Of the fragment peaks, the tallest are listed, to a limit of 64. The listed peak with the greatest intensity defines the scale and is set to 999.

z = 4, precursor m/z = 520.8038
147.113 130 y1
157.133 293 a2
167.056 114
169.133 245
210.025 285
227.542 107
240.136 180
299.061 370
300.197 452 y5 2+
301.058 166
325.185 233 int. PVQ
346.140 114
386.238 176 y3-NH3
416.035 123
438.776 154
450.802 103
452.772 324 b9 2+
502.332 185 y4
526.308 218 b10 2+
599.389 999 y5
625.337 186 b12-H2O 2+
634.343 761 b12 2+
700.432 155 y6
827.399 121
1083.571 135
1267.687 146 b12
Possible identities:
1. ALKNLHGAVFTDLTPVQKK, probability 0.90
Theoretical neutral mass: 2079.1841 Da
Mass error: +1.0 ppm
Backbone bonds with an ion: 7 of 18
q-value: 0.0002
Order not fixed by the main ion series: A1-V9, T11-D12, V16-K18

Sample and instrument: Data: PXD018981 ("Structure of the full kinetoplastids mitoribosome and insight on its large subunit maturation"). Organisms in this study: Leishmania tarentolae and Trypanosoma cruzi cruzi. Enzyme used for proteolysis: trypsin. Recorded on Q Exactive.